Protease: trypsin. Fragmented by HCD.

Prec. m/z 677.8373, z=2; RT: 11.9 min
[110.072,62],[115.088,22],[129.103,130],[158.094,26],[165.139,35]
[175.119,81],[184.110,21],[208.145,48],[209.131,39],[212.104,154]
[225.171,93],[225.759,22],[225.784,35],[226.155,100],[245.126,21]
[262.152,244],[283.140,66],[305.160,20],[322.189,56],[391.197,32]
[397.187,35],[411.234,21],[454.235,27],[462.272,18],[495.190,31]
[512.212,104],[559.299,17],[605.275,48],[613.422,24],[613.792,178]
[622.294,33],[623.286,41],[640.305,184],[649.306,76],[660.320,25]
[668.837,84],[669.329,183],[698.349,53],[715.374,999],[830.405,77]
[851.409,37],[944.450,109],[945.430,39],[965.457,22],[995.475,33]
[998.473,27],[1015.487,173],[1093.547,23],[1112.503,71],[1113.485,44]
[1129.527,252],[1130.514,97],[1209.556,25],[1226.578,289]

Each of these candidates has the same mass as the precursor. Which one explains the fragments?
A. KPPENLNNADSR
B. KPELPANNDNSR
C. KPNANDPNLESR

KPNANDPNLESR, candidate C. Ion types: b and y; matched: 8 for A, 8 for B and 15 for C.

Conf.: 99%
Fragment ions:
y6	715.374
y11	1226.578
y10	1129.527
y2	262.152
b6	640.305
precursor-17^2+	669.329
y11^2+	613.792
y9	1015.487
internal-PN	212.104
y8	944.450
internal-PNAND	512.212
b2	226.155
precursor-18^2+	668.837
y1	175.119
y7	830.405
y10-17	1112.503
internal-PNA	283.140
b3-18	322.189
y6-17	698.349
y11-17^2+	605.275
b2-18	208.145
b6-17	623.286
b2-17	209.131
b8	851.409
internal-PNAN	397.187
b6-18	622.294
y3	391.197
y9-17	998.473
y1-17	158.094
y11-17	1209.556
b10	1093.547
y2-17	245.126
b4	411.234
internal-PN-28	184.110